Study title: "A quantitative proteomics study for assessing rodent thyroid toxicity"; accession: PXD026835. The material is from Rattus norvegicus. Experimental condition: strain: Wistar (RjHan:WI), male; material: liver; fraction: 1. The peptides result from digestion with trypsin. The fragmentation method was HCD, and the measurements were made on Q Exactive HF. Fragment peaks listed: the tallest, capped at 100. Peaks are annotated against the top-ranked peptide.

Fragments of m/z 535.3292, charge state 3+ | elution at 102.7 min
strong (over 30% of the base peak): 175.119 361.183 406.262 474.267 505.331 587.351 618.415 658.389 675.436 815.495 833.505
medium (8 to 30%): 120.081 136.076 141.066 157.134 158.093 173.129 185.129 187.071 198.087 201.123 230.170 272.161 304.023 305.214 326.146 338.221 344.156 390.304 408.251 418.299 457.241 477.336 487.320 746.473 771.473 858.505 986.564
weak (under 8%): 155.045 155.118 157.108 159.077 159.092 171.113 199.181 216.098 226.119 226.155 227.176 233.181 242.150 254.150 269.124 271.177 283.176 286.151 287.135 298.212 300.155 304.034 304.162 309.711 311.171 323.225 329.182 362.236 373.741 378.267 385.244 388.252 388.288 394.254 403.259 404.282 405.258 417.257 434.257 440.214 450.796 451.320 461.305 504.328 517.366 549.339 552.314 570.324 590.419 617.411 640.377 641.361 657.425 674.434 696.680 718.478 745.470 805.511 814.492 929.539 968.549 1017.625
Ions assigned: 175.119 [y1] | 304.162 [y2] | 361.183 [y3] | 474.267 [y4] | 587.351 [y5] | 658.389 [y6] | 771.473 [y7] | 858.505 [y8] | 929.539 [y9] | 986.564 [y10] | 406.262 [b1] | 505.331 [b2] | 618.415 [b3] | 675.436 [b4] | 746.473 [b5] | 833.505 [b6] | 1017.625 [b8] | 157.108 [y1-H2O] | 158.093 [y1-NH3] | 286.151 [y2-H2O] | 287.135 [y2-NH3] | 344.156 [y3-NH3] | 457.241 [y4-NH3] | 570.324 [y5-NH3] | 640.377 [y6-H2O] | 641.361 [y6-NH3] | 968.549 [y10-H2O] | 487.320 [b2-H2O] | 657.425 [b4-H2O] | 815.495 [b6-H2O] | 378.267 [a1] | 477.336 [a2] | 590.419 [a3] | 718.478 [a5] | 805.511 [a6] | 141.066 [int. AS-H2O] | 157.134 [int. LA-CO] | 159.077 [int. AS] | 171.113 [int. LG] | 173.129 [int. SL-CO] | 185.129 [int. LA] | 187.071 [int. GE] | 198.087 [int. GAS-H2O] | 199.181 [int. LL-CO] | 201.123 [int. SL] | 216.098 [int. GAS] | 227.176 [int. LL] | 242.150 [int. LGA] | 254.150 [int. ASL-H2O] | 272.161 [int. ASL] | 298.212 [int. LAL] | 300.155 [int. LGE] | 329.182 [int. LGAS] | 385.244 [int. SLAL] | 305.214 [whole tag]
Rank 1: (tmtpro)-TVLGASLALLGER
Assignment confidence: almost certain
Other possibilities: none in contention
Modifications: a TMTpro tag on the N-terminus
Molecular formula: C65[13C]7H127N17[15N]2O21
Calculated monoisotopic mass: 1602.9629 Da
Precursor mass error: +1.8 ppm
Intensity explained: 79%
Backbone bonds with an ion: 12 of 12
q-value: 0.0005
Protein match: Serum paraoxonase/lactonase 3 (Pon3, Q68FP2)
Measured neutral mass: 1602.966 Da
Termini: one end was not made by the enzyme